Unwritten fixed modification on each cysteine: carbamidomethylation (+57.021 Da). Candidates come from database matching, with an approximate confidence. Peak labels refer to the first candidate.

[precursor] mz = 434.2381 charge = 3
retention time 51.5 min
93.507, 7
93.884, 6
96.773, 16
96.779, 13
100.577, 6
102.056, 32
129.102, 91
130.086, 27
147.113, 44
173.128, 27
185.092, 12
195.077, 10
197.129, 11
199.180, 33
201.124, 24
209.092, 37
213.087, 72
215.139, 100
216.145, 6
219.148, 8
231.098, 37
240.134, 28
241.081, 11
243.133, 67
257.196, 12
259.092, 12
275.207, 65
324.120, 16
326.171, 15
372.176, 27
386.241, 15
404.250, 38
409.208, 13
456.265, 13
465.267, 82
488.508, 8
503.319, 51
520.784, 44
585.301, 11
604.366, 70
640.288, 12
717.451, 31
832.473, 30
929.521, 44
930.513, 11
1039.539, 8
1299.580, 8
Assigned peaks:
102.06	Imm-E
129.10	y(1)-H2O
130.09	y(1)-NH3
147.11	y(1)
173.13	internal TV-CO
185.09	internal PD-CO
201.12	internal TV
213.09	internal PD
215.14	a(2)
231.10	internal EE-CO
241.08	internal EE-H2O
243.13	b(2)
257.20	y(2)-H2O
259.09	internal EE
275.21	y(2)
326.17	internal PDL
372.18	b(3)
386.24	y(3)-H2O
404.25	y(3)
456.27	y(8)-H2O++
465.27	y(8)++
503.32	y(4)
520.78	y(9)-H2O++
585.30	y(10)-H2O++
604.37	y(5)
717.45	y(6)
832.47	y(7)
929.52	y(8)
Possible sequences: {"LEEPDLTVEKK": "confident"}
Calculated monoisotopic mass: 1299.6922 Da; Bonds covered: 9 of 10; Species: Bacillus subtilis; Observed mass: 1299.692 Da; Stretches of unproven order: L1-E2

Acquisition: Species listed for the study: Escherichia coli and Bacillus subtilis subsp. subtilis 6051-HGW. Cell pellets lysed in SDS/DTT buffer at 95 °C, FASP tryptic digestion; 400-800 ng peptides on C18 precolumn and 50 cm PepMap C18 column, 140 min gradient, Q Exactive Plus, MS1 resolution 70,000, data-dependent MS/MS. Conditions of this sample: strain: ATCC 6051; material: cells; medium: Bacillus minimal medium with glucose; treatment: glucose-2-13C labeling; dose: 0% 13C2 glucose (natural abundance). The proteins were cleaved with trypsin. Recorded with HCD fragmentation (instrument: Q Exactive Plus).